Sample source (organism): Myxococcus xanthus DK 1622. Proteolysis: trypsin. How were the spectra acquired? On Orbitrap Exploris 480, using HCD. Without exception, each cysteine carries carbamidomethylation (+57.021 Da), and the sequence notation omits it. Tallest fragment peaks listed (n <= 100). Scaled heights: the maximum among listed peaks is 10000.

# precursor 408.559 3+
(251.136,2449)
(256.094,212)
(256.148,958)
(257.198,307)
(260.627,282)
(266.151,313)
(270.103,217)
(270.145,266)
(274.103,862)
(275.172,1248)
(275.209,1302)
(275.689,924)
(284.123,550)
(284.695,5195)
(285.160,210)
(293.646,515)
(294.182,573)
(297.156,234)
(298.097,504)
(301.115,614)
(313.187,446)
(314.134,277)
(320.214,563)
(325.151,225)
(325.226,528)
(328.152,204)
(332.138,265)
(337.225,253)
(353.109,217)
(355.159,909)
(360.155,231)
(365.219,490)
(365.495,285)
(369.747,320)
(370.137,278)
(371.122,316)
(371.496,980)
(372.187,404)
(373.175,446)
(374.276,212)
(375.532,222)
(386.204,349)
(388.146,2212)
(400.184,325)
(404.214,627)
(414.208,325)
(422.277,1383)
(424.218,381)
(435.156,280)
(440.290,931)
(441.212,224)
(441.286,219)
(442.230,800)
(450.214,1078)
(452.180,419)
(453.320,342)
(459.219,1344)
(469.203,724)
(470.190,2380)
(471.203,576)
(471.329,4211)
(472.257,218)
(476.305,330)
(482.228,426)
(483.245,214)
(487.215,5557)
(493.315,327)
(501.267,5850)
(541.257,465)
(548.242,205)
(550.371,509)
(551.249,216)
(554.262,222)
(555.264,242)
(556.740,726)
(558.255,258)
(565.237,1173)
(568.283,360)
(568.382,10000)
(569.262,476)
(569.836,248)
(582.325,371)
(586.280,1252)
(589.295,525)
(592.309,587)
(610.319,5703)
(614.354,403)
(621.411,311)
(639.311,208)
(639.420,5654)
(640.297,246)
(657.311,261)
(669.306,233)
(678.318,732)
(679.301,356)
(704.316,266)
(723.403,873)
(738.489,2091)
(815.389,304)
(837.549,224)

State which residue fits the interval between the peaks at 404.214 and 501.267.
Observed difference: 97.053. Matching residue: proline (P). Residue mass: 97.053.

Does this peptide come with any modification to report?
No modification to report.

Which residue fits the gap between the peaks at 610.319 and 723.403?
Between the peaks lies a gap of 113.084, matching leucine or isoleucine (L/I), for which the residue mass is 113.084.

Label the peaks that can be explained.
275.17 (y3+ +GAK), 404.21 (y4+ +E), 501.27 (y5+ +P), 251.14 (y5++), 614.35 (y6+ +L), 442.23 (b4+), 270.15 (b5++ +P), 610.32 (b6+ +A), 723.40 (b7+ +L), 386.20 (y4-H2O+), 424.22 (b4-H2O+), 592.31 (b6-H2O+), 582.33 (a6+), 284.12 (int. PEG), 314.13 (int. PES), 355.16 (int. PEGA), 482.23 (int. PESPA)

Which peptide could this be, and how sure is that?
KPESPALPEGAK, 0.99